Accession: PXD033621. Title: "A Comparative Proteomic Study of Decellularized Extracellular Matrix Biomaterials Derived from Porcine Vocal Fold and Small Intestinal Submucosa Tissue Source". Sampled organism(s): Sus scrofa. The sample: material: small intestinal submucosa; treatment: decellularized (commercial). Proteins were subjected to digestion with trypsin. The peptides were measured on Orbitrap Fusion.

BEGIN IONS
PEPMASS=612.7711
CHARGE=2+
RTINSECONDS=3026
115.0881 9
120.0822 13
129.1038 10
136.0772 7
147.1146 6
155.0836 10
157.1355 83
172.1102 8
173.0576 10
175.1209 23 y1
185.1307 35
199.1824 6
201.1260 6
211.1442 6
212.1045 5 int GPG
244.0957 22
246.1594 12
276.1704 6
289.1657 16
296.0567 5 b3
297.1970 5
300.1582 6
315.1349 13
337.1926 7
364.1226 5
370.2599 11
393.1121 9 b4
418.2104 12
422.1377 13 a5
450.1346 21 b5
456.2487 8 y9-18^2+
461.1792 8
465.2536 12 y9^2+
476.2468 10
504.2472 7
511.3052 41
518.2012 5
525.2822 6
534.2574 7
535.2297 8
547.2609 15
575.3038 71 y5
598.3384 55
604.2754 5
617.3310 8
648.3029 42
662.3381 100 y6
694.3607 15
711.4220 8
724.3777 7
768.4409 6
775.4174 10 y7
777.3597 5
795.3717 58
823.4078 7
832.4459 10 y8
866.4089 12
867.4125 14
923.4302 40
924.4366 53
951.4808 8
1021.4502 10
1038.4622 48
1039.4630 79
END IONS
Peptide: C[Trioxidation]SGPGLSP[Oxidation]GMVR, probability 75%; alternatively C[Trioxidation]SGPGLSPGM[Oxidation]VR, probability 15%
Too few site-determining ions to place the modification firmly.